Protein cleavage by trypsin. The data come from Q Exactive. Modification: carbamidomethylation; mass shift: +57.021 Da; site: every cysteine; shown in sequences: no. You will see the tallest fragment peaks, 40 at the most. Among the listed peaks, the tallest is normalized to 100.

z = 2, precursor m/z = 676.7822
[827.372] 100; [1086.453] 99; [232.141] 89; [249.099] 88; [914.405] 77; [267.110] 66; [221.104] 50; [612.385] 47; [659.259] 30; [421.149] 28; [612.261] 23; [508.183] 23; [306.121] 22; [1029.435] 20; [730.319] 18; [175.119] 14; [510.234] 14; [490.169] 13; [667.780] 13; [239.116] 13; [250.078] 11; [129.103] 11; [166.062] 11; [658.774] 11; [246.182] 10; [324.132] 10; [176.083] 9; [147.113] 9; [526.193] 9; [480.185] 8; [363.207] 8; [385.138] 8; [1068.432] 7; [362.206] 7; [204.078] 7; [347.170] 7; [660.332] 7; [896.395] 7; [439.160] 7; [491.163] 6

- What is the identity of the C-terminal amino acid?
  R, that is, arginine.

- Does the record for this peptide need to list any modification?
  Yes, namely deamidation on N4.

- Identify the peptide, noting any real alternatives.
  EHGN[Deamidated]SPGYYDGR
Assignment confidence: secure

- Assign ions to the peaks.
  175.119 = y1, 232.141 = y2, 239.116 = a2, 249.099 = b2-H2O, 267.110 = b2, 306.121 = b3-H2O, 324.132 = b3, 347.170 = y3, 421.149 = b4-H2O, 439.160 = b4, 508.183 = b5-H2O, 510.234 = y4, 526.193 = b5, 612.261 = y11++, 667.780 = precursor-H2O++, 730.319 = y6, 827.372 = y7, 896.395 = y8-H2O, 914.405 = y8, 1029.435 = y9, 1086.453 = y10

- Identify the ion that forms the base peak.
  m/z 827.372 is due to y7, that is, the last 7 residues (PGYYDGR), charge 1+.

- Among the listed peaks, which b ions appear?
  b2, b3, b4 and b5.

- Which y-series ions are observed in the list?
  y1, y2, y3, y4, y6, y7, y8, y9, y10 and y11.